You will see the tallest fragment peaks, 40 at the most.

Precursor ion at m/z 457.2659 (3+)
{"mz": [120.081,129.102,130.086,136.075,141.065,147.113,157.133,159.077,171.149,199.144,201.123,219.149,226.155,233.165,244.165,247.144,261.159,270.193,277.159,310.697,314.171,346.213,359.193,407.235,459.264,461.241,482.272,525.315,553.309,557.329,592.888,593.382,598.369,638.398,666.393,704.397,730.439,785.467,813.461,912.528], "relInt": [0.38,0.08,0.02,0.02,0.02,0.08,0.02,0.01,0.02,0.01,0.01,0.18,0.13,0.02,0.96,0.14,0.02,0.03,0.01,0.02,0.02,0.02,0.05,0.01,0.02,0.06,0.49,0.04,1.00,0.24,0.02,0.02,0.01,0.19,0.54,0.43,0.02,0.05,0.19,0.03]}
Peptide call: RLPDAIFVVDPK - 99%
Modifications: none
Molecular formula: C64H104N16O17
Calculated mass: 1368.7765 Da
Mass error: -0.5 ppm
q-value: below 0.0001
From protein: Small ribosomal subunit protein uS2 (rpsB, C0D9G4)
Peak labels: 120.08 = immonium F, 129.10 = y1-H2O, 130.09 = y1-NH3, 147.11 = y1, 171.15 = internal VV-CO, 199.14 = internal VV, 219.15 = internal FV-CO, 226.16 = y2-H2O, 233.17 = internal IF-CO, 244.17 = y2, 247.14 = internal FV, 261.16 = internal IF, 270.19 = b2, 277.16 = b5(2+), 314.17 = internal VVD, 346.21 = internal FVV, 359.19 = y3, 407.24 = b7(2+), 461.24 = internal FVVD, 482.27 = b4, 525.32 = a5, 553.31 = b5, 557.33 = y5, 638.40 = a6, 666.39 = b6, 704.40 = y6, 785.47 = a7, 813.46 = b7, 912.53 = b8

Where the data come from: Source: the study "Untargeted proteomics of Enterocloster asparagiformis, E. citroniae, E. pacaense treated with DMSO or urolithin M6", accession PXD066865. Enzymatic digestion was performed using trypsin. Data were collected on Orbitrap Fusion.